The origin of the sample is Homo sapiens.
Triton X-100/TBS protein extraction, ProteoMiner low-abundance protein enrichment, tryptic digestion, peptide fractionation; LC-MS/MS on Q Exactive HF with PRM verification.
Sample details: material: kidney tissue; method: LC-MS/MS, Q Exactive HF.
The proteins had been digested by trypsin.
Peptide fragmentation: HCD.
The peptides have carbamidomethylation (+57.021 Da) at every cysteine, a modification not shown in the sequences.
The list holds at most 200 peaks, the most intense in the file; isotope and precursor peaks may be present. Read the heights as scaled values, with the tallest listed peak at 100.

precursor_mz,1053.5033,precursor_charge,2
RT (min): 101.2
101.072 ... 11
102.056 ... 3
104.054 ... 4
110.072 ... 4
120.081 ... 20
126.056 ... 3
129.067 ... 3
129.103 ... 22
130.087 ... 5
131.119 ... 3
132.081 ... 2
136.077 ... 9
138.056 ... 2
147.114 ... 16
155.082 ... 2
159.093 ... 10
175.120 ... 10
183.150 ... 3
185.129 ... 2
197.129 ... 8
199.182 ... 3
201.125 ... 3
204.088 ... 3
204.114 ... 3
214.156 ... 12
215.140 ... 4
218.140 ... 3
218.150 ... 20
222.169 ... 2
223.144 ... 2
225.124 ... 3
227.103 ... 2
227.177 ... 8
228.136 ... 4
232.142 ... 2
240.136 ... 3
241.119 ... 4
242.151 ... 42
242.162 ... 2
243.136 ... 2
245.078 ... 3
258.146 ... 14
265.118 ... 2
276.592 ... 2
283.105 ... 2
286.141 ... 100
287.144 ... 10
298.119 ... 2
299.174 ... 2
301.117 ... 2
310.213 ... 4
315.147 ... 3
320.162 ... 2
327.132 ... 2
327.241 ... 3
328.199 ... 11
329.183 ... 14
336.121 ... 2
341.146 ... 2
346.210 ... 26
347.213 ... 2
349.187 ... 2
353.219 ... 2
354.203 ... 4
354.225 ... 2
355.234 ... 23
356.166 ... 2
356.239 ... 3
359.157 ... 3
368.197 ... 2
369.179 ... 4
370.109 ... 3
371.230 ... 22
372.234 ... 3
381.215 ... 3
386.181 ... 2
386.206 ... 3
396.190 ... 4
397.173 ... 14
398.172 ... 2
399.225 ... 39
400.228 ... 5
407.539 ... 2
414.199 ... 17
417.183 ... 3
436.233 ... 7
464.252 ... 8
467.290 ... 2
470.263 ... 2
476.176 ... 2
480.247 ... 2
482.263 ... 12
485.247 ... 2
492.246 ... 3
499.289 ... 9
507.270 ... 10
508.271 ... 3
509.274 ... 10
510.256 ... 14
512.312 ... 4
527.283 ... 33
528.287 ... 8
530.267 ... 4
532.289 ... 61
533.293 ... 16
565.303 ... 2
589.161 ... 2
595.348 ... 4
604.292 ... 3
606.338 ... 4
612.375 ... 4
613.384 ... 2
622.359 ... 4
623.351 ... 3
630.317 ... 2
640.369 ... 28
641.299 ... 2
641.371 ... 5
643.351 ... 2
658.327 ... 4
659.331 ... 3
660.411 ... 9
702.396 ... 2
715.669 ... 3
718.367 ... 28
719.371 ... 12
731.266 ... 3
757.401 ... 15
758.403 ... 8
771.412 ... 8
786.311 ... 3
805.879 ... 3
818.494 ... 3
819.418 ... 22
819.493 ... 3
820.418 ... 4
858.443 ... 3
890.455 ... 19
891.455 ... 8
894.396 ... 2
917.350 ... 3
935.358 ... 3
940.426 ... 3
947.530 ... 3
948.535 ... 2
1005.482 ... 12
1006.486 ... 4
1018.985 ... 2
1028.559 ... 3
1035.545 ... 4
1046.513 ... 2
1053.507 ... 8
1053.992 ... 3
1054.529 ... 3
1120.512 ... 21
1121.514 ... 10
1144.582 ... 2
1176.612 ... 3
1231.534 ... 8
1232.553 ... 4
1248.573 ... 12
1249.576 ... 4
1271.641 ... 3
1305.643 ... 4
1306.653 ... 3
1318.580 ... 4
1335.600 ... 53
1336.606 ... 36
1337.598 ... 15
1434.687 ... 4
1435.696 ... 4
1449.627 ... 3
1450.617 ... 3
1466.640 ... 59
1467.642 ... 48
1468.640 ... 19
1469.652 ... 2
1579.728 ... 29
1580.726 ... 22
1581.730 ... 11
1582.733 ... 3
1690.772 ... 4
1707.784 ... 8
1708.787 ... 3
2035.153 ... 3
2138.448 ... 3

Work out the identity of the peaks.
101.07 imm(Q); 104.05 imm(M); 129.10 y1-H2O; 130.09 y1-NH3; 147.11 y1; 159.09 imm(W); 199.18 internal IL-CO; 201.13 y2-NH3; 214.16 internal LQ-CO; 218.15 y2; 227.18 internal IL; 242.15 internal LQ; 258.15 a3; 286.14 b3; 287.14 b3 isotope; 315.15 internal WQ; 328.20 y3-H2O; 329.18 y3-NH3; 346.21 y3; 347.21 y3 isotope; 355.23 internal ILQ; 356.24 internal ILQ isotope; 371.23 a4; 372.23 a4 isotope; 381.22 b4-H2O; 386.18 internal WQA; 399.23 b4; 400.23 b4 isotope; 470.26 internal DILQ; 499.29 a5; 509.27 b5-H2O; 510.26 b5-NH3; 527.28 b5; 528.29 b5 isotope; 532.29 y4; 533.29 y4 isotope; 612.38 a6; 613.38 a6 isotope; 622.36 b6-H2O; 640.37 b6; 641.37 b6 isotope; 718.37 y5; 719.37 y5 isotope; 771.41 b7; 819.42 y6; 820.42 y6 isotope; 858.44 b8; 890.46 y7; 891.46 y7 isotope; 1005.48 y8; 1006.49 y8 isotope; 1053.51 precursor++; 1120.51 y9; 1121.51 y9 isotope; 1231.53 y10-NH3; 1248.57 y10; 1249.58 y10 isotope; 1318.58 y11-NH3; 1335.60 y11; 1336.61 y11 isotope; 1337.60 y11 2nd isotope; 1449.63 y12-NH3; 1466.64 y12; 1467.64 y12 isotope; 1468.64 y12 2nd isotope; 1469.65 y12 3rd isotope; 1579.73 y13; 1580.73 y13 isotope; 1581.73 y13 2nd isotope; 1582.73 y13 3rd isotope; 1690.77 y14-NH3; 1707.78 y14; 1708.79 y14 isotope

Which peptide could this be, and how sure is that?
GDILQIMSQDDATWWQAK
ID confidence: 0.99

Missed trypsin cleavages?
No missed cleavages.